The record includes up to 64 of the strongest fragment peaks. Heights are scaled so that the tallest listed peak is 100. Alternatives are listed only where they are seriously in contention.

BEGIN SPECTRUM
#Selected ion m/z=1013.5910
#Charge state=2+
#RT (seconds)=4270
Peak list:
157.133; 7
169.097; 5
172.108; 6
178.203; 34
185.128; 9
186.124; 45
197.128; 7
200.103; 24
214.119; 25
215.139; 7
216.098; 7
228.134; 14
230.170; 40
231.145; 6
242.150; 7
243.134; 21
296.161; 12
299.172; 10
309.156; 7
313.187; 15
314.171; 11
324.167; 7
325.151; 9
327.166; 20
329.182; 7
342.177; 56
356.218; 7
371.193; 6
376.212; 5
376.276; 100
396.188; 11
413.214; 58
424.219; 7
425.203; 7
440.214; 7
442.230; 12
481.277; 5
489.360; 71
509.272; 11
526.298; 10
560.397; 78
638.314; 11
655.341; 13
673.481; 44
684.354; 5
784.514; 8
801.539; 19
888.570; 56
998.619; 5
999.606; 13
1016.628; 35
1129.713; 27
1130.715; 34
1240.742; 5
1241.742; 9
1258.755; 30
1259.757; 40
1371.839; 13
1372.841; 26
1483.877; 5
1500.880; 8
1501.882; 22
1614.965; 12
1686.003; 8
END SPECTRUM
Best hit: NVQALEIELQSQLALK(+229.16)
Certainty: confident
Modified residues: a TMT 6/10/11-plex tag on K16; Calculated monoisotopic mass: 2025.1673 Da; Intensity explained: 84%; Bond coverage: 14 of 15; From protein: Keratin, type I cytoskeletal 10 (KRT10, P13645); Location: 371-386; Taxon: Homo sapiens; Order taken from the database: N1-V2
Annotated peaks: 376.276 [y1], 489.360 [y2], 560.397 [y3], 673.481 [y4], 801.539 [y5], 888.570 [y6], 1016.628 [y7], 1129.713 [y8], 1258.755 [y9], 1371.839 [y10], 1500.880 [y11], 214.119 [b2], 342.177 [b3], 413.214 [b4], 526.298 [b5], 655.341 [b6], 784.514 [y5-17], 998.619 [y7-18], 999.606 [y7-17], 1240.742 [y9-18], 324.167 [b3-18], 325.151 [b3-17], 396.188 [b4-17], 509.272 [b5-17], 638.314 [b6-17], 186.124 [a2], 157.133 [int. AL-28], 172.108 [int. QA-28], 185.128 [int. AL], 200.103 [int. QA], 215.139 [int. LE-28], 216.098 [int. QS], 228.134 [int. VQ], 242.150 [int. LQ], 243.134 [int. LE], 296.161 [int. ALE-18], 299.172 [int. VQA], 313.187 [int. QAL], 314.171 [int. ALE], 329.182 [int. LQS], 356.218 [int. LEI], 371.193 [int. ELQ], 442.230 [int. QALE], 230.170 [intact tag], 1130.715 [y8 iso1], 1259.757 [y9 iso1]

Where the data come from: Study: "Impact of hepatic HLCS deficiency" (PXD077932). Sample: Mus musculus. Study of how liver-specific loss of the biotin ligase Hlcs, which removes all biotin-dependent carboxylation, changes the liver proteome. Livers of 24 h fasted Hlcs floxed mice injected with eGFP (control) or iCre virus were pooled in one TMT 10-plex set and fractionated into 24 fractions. Experimental condition: run type: fraction series; material: liver; genotype: Hlcs floxed; time: 24 h fasted; tmt mix: eGFP-injected control and iCre-injected Hlcs liver knockout; fraction: 13. Proteolysis was carried out with trypsin. Instrument = Orbitrap Fusion Lumos; fragmentation = HCD.